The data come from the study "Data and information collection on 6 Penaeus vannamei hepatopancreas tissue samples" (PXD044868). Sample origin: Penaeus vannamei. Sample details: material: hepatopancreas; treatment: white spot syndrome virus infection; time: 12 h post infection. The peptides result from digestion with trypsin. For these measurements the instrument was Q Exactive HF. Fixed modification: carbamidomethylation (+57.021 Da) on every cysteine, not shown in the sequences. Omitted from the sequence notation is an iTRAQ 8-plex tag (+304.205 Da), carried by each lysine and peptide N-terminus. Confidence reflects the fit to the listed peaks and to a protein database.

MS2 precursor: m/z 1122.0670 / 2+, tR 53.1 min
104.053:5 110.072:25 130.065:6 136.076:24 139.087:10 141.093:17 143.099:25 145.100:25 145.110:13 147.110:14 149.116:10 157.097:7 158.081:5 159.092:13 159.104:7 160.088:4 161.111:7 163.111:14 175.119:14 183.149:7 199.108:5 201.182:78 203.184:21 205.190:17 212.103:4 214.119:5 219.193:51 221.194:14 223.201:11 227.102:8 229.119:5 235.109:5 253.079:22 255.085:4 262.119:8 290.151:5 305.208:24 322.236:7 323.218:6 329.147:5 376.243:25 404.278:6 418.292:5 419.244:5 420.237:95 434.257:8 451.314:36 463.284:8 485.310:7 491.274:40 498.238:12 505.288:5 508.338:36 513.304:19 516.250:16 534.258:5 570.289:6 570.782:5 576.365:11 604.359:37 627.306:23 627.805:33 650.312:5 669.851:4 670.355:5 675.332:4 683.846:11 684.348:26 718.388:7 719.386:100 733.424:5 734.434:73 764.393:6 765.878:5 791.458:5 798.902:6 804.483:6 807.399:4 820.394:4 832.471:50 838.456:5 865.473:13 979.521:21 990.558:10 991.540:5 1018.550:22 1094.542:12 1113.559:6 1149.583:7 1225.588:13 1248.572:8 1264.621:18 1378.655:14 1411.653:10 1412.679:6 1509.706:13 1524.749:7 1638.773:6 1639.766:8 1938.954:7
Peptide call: DALDLWMDNMPEGK [99%]
PTMs: only the fixed ones
Formula: C84[13C]14H155N23[15N]2O30S2
Calculated monoisotopic mass: 2242.1223 Da
Matched intensity: 46%
Bond coverage: 12 of 13
Source protein: alpha-glucosidase (C7M84_005000, A0A423TJ01)
Residues: 339-352
Stretches of unproven order: P11-E12
Ions assigned: {"104.053": "immonium M", "159.092": "immonium W", "199.108": "internal-PE-CO", "227.102": "internal-PE", "229.119": "internal-LD", "420.237": "b1", "451.314": "y1", "463.284": "a2", "491.274": "b2", "508.338": "y2", "576.365": "a3", "604.359": "b3", "719.386": "b4", "734.434": "y4", "820.394": "y11^2+", "832.471": "b5", "865.473": "y5", "979.521": "y6", "990.558": "a6", "1018.550": "b6", "1094.542": "y7", "1113.559": "prec-NH3^2+", "1149.583": "b7", "1225.588": "y8", "1264.621": "b8", "1378.655": "b9", "1411.653": "y9", "1509.706": "b10", "1524.749": "y10", "1639.766": "y11"}